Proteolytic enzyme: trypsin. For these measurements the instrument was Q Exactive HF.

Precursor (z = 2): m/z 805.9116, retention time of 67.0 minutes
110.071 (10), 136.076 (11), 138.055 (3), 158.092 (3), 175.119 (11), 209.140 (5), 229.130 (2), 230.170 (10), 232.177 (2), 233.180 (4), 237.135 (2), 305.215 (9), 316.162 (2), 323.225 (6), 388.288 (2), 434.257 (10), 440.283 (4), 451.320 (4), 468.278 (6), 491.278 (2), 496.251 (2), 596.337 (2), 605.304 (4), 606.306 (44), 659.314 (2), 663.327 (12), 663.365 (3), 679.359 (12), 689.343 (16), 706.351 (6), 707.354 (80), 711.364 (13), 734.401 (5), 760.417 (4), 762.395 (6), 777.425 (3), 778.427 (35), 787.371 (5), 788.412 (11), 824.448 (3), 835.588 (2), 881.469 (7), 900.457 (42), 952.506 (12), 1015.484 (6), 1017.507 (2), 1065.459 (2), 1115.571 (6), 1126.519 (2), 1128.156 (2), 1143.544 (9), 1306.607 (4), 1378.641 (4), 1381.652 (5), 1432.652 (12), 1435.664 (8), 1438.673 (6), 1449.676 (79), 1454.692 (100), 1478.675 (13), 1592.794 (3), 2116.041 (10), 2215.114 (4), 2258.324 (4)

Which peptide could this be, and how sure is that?
(+304.21)-YQDLGAYYSAR
Confidence: 99%
Alternative assignments: nothing close

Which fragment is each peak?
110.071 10 none
136.076 11 Y immonium
138.055 3 none
158.092 3 y1-NH3
175.119 11 y1
209.140 5 none
229.130 2 y2-NH3
230.170 10 none
232.177 2 none
233.180 4 none
237.135 2 none
305.215 9 tag ion
316.162 2 y3-NH3
323.225 6 none
388.288 2 none
434.257 10 none
440.283 4 a1
451.320 4 none
468.278 6 b1
491.278 2 none
496.251 2 y4
596.337 2 b2
605.304 4 none
606.306 44 none
659.314 2 y5
663.327 12 none
663.365 3 none
679.359 12 none
689.343 16 none
706.351 6 none
707.354 80 none
711.364 13 b3
734.401 5 none
760.417 4 none
762.395 6 none
777.425 3 none
778.427 35 none
787.371 5 y7
788.412 11 none
824.448 3 b4
835.588 2 none
881.469 7 b5
900.457 42 y8
952.506 12 b6
1015.484 6 y9
1017.507 2 none
1065.459 2 none
1115.571 6 b7
1126.519 2 y10-NH3
1128.156 2 none
1143.544 9 y10
1306.607 4 none
1378.641 4 none
1381.652 5 none
1432.652 12 none
1435.664 8 none
1438.673 6 none
1449.676 79 none
1454.692 100 none
1478.675 13 none
1592.794 3 none
2116.041 10 none
2215.114 4 none
2258.324 4 none